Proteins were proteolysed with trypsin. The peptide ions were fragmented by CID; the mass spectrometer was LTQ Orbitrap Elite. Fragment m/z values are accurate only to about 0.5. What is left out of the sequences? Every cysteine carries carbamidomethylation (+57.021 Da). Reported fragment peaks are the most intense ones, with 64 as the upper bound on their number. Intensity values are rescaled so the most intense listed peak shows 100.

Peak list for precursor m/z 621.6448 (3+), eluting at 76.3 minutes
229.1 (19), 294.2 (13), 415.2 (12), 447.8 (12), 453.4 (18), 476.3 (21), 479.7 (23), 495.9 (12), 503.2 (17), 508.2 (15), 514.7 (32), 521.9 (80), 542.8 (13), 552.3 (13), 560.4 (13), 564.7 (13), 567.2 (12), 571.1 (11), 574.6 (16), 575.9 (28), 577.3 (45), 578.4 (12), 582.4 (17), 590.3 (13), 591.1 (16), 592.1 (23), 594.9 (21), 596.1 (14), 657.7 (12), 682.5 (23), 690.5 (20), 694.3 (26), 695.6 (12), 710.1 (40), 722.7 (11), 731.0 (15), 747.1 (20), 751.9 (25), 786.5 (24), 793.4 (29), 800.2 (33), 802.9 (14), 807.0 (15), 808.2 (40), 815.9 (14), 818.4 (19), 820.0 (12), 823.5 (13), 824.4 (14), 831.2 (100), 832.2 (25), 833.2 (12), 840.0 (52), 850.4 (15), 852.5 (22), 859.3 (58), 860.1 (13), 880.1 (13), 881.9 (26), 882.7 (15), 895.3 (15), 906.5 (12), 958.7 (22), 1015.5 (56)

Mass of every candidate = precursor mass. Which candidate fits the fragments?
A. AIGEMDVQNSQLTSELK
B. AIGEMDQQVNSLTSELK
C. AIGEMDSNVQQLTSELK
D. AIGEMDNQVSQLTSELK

Answer: D
A count of matched b and y ions gives 9 for A, 6 for B, 6 for C and 12 for D.

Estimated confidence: 0.99
Peak identities: 453.4: y8^2+, 476.3: y4, 479.7: b9^2+, 577.3: y5, 578.4: y5 isotope, 690.5: y6, 694.3: b13^2+, 747.1: y13^2+, 818.4: y7, 840.0: y15^2+, 859.3: b8 or b16^2+